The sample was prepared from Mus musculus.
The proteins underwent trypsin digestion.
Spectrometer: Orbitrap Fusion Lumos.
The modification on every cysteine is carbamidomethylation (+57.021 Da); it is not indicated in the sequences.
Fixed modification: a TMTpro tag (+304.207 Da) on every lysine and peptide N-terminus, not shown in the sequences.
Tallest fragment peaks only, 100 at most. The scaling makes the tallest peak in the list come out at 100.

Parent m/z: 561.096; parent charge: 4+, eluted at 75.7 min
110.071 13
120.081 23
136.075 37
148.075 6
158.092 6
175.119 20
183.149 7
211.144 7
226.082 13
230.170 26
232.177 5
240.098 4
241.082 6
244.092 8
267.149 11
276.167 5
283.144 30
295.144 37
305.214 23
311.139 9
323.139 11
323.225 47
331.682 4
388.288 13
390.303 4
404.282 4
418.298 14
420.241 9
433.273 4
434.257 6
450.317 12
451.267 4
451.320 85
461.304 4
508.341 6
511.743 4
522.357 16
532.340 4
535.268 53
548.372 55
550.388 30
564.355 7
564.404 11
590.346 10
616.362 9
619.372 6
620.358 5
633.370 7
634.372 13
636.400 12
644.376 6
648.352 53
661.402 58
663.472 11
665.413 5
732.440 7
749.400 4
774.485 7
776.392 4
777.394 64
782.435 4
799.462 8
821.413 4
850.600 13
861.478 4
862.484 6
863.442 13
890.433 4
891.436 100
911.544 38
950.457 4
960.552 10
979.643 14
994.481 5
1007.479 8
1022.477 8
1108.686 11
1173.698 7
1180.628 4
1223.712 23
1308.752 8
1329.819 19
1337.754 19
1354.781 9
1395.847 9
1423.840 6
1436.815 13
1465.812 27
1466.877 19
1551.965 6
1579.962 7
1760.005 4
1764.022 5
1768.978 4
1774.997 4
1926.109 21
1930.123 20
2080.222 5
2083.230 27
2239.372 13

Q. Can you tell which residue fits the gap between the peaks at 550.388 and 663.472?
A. The gap amounts to 113.084; the matching residue is leucine or isoleucine (L/I) at residue mass 113.084.

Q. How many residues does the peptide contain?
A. A total of 11 residues.

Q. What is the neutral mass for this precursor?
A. That works out to 2240.355 Da: (m/z − 1.00728) × 4.

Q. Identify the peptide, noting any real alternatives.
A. IKEEDNQLIVK
Probability: 0.99

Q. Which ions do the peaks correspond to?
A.
y1	451.32
y2	550.39
b7	1465.81
intact tag	305.21
b5	1223.71
b6	1337.75
b1	418.30
b3	979.64
b2	850.60
b4	1108.69
y3	663.47
a1	390.30

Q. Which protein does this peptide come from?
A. CD82 antigen (Cd82, P40237), residues 179 to 189.

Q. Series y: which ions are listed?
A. y1, y2 and y3.